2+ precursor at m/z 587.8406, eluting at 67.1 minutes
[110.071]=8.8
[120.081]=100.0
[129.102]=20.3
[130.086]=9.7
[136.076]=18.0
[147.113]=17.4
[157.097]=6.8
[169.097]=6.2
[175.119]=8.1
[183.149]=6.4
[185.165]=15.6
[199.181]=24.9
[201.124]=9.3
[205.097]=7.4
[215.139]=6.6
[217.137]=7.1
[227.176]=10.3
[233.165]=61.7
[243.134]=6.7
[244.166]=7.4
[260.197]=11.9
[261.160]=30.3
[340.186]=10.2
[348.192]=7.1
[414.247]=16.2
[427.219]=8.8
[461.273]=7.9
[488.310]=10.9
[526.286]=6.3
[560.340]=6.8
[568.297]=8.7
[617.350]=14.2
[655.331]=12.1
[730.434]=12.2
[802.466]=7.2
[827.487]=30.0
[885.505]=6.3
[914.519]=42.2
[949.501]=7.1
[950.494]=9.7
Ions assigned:
ion	m/z
imm. F	120.081
y1-H2O	129.102
y1-NH3	130.086
y1	147.113
internal-LS	201.124
internal-LE-CO	215.139
a2	233.165
internal-LE	243.134
y2	260.197
b2	261.160
internal-PLE	340.186
b3	348.192
y7(2+)	414.247
internal-SPLE	427.219
y4	488.310
internal-PLEVE	568.297
y5	617.350
y6	730.434
y7	827.487
y8	914.519
Proposed sequence: FLSPLEVELK
Est. probability: 99%
Modifications: none | Elemental formula: C56H91N11O16 | Matched intensity: 70% | Protein: DUF177 domain-containing protein (GQ588_05550, A0A857DI27) | Location: 37-46 | Taxon: Dehalobacter restrictus | Order not fixed by the main ion series: F1-L2, V7-E8

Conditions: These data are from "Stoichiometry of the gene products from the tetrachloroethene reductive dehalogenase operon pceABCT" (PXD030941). The specimen is from Dehalobacter restrictus. Protease used: trypsin. Spectra from Orbitrap Exploris 480, fragmentation method HCD.